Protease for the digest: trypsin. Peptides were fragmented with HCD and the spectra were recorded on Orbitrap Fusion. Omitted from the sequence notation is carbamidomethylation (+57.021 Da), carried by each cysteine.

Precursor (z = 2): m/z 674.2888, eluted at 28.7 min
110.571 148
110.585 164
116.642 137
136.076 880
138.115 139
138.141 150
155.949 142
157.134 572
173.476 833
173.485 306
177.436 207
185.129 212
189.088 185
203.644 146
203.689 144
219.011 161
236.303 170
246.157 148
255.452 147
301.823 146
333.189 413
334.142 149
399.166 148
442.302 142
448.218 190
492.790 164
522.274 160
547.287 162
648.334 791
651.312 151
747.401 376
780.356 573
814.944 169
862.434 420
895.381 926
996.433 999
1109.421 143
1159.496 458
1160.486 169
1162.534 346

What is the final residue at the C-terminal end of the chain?
R = arginine.

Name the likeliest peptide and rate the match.
STYTDEEFEAR - 99%

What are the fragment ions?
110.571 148 none
110.585 164 none
116.642 137 none
136.076 880 Y immonium
138.115 139 none
138.141 150 none
155.949 142 none
157.134 572 none
173.476 833 none
173.485 306 none
177.436 207 none
185.129 212 none
189.088 185 b2
203.644 146 none
203.689 144 none
219.011 161 none
236.303 170 none
246.157 148 y2
255.452 147 none
301.823 146 none
333.189 413 none
334.142 149 b3-H2O
399.166 148 none
442.302 142 none
448.218 190 none
492.790 164 none
522.274 160 y4
547.287 162 none
648.334 791 none
651.312 151 y5
747.401 376 none
780.356 573 y6
814.944 169 none
862.434 420 none
895.381 926 y7
996.433 999 y8
1109.421 143 none
1159.496 458 y9
1160.486 169 none
1162.534 346 none
Further peaks fit a co-eluting peptide: ALDGQDVTVDGTR/2 at m/z 673.83, with b2 185.13, y3 333.19, y4 448.22, y5 547.29, y6 648.33, y7 747.40, y8 862.43, y11 1162.53